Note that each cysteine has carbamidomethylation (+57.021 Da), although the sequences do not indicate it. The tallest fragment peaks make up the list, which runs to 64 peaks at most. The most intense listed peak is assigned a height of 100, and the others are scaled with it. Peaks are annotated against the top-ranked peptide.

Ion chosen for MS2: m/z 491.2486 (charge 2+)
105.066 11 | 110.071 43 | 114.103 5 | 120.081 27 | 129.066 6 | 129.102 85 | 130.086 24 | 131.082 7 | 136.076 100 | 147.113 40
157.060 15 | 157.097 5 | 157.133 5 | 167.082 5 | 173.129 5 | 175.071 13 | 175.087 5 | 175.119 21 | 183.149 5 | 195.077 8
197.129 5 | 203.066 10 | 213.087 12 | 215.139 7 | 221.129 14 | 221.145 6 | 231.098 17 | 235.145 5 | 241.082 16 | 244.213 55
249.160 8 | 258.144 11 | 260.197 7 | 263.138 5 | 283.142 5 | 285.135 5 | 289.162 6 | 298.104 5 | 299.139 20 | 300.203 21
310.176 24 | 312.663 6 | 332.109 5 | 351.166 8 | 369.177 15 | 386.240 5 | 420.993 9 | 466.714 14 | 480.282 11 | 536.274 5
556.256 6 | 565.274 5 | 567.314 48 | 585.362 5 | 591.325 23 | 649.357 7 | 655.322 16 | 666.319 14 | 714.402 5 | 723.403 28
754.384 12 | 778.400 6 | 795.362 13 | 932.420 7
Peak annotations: {"y1-H2O": 129.102, "y1-NH3": 130.086, "imm. Y": 136.076, "y1": 147.113, "a2": 231.098, "b2-H2O": 241.082, "internal SGL": 258.144, "b3-H2O": 298.104, "y2": 310.176, "y4": 480.282, "y5": 567.314, "y6-NH3": 649.357, "y7": 723.403}
Proposed peptide: EEGVSGLYK (very high)
Modified residues: none
Calculated monoisotopic mass: 980.4815 Da
Bonds covered: 5 of 8
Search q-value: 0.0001
Protein: Mitochondrial carrier protein, putative (EHI_095150, C4M4S8)
Protein's organism: Entamoeba histolytica
Measured neutral mass: 980.483 Da
Stretches of unproven order: G3-V4, G6-L7

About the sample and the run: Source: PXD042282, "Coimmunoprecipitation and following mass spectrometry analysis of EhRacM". organism=Entamoeba histolytica HM-1:IMSS. The sample: strain: HM-1:IMSS; material: trophozoites; genotype: HA-EhRacM overexpression; treatment: DSP crosslinking; medium: BIS medium; extract: anti-HA co-immunoprecipitation eluate. Peptides were produced with trypsin as the protease. Instrument = Orbitrap Fusion Lumos.